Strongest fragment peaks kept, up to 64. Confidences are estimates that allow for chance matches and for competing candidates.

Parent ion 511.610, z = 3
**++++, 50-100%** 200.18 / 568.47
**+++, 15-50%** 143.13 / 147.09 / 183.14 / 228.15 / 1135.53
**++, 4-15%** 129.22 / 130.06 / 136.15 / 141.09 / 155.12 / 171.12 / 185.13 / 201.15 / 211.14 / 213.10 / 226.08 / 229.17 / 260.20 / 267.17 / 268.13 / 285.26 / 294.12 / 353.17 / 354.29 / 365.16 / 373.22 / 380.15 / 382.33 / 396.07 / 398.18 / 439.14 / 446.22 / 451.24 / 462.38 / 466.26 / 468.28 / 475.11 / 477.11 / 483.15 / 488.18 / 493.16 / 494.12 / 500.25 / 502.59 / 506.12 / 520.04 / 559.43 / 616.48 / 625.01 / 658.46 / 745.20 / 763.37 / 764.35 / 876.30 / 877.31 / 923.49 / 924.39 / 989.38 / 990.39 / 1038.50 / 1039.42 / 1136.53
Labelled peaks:
  147.09 y_1 +K
  260.20 y_2 +L
  373.22 y_3 +L
  488.18 y_4 +D
  763.37 y_6 +FK
  382.33 y_6 2+
  923.49 y_7 +C(+57.02)
  462.38 y_7 2+
  1038.50 y_8 +D
  520.04 y_8 2+
  1135.53 y_9 +P
  568.47 y_9 2+
  625.01 y_10 2+ +L
  228.15 b_2 +NL
  285.26 b_3 +G
  143.13 b_3 2+
  398.18 b_4 +L
  130.06 y_1-NH3
  559.43 y_9-H2O 2+
  211.14 b_2-NH3
  267.17 b_3-H2O
  380.15 b_4-H2O
  200.18 a_2
  764.35 y_6 13C
  924.39 y_7 13C
  1039.42 y_8 13C
  1136.53 y_9 13C
Ranking:
1) NLGLPDC(+57.02)FKDLLK (very strong)
Chemical formula: C69H113N17O20S; Monoisotopic mass: 1531.8069 Da; Cleavages seen: 10 of 12; Order taken from the database: N1-L2, F8-K9

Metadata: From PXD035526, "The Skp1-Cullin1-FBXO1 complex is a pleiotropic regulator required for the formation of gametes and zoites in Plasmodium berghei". The sample comes from Plasmodium berghei anka. Fragment masses are of low resolution, good to about 0.5 m/z.